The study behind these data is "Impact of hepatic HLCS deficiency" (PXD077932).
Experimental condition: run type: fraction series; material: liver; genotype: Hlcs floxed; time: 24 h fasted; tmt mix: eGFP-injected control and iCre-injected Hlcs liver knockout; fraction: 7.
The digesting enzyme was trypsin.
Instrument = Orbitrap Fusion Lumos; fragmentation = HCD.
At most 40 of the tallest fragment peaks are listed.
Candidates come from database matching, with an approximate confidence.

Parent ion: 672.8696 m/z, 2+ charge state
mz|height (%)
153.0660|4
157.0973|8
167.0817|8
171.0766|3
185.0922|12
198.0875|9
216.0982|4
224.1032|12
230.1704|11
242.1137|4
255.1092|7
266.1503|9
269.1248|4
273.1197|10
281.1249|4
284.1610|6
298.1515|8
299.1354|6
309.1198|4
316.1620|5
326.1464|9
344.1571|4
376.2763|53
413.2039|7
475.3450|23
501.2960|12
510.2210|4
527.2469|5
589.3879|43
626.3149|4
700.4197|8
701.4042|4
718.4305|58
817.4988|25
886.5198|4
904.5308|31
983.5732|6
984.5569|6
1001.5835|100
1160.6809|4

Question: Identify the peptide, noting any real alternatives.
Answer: GSAGAPSVENVK(+229.16) - 0.99

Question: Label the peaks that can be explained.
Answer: {"157.0973": "int(PS-CO)", "167.0817": "int(PS-H2O)", "185.0922": "int(PS)", "198.0875": "b3-H2O", "216.0982": "b3", "230.1704": "cleaved tag", "255.1092": "b4-H2O", "266.1503": "int(PSV-H2O)", "273.1197": "b4", "284.1610": "int(PSV)", "316.1620": "a5", "326.1464": "b5-H2O", "344.1571": "b5", "376.2763": "y1", "413.2039": "int(PSVE)", "475.3450": "y2", "501.2960": "y7^2+", "527.2469": "int(PSVEN)", "589.3879": "y3", "626.3149": "int(PSVENV)", "700.4197": "y4-H2O", "701.4042": "y4-NH3", "718.4305": "y4", "817.4988": "y5", "886.5198": "y6-H2O", "904.5308": "y6", "983.5732": "y7-H2O", "984.5569": "y7-NH3", "1001.5835": "y7"}

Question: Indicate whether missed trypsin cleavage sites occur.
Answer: There are none.